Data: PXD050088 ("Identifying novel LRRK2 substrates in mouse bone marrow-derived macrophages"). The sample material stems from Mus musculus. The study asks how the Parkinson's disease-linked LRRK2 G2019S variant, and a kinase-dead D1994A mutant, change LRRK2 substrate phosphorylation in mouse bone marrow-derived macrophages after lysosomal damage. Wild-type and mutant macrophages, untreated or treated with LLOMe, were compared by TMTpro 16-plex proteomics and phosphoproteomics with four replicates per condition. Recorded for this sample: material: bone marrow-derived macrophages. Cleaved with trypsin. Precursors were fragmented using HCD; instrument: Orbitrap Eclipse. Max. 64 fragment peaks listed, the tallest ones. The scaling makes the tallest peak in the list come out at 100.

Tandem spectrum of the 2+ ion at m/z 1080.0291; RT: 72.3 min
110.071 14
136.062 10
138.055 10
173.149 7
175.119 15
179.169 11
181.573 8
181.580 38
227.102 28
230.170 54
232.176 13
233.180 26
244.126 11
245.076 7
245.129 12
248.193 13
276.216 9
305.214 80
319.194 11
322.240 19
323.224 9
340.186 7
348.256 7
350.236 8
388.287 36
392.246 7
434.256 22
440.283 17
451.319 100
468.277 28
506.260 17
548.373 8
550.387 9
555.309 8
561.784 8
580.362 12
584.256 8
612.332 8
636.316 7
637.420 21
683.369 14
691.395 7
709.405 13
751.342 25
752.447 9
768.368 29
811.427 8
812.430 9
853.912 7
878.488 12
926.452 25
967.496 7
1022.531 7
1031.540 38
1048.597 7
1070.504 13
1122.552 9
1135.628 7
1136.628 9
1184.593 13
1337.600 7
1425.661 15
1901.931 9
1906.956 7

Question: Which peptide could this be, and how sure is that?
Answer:
  [+304.2071]-YSGAQDSGIGS[+79.9663]DSVK[+304.2071] - 99%

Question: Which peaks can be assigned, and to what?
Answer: {"y1": 451.32, "y2": 550.39, "y3": 637.42, "y4": 752.45, "b1": 468.28, "b2": 555.31, "b3": 612.33, "b4": 683.37, "b5": 811.43, "b6": 926.45, "b8": 1070.50, "y6-H3PO4": 878.49, "y8-H3PO4": 1048.60, "y9-H3PO4": 1135.63, "a1": 440.28, "whole tag": 305.21, "y9-H3PO4 isotope": 1136.63}

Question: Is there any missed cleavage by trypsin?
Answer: No, none.

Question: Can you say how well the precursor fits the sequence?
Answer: Expected m/z 1080.0293; deviation -0.2 ppm.

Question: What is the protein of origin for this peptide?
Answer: Intermembrane lipid transfer protein VPS13B (Vps13b, Q80TY5), residues 1762 to 1776.

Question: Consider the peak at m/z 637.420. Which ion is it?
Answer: The peak at m/z 637.420 belongs to y3, i.e. the last 3 residues (SVK), charge 1+.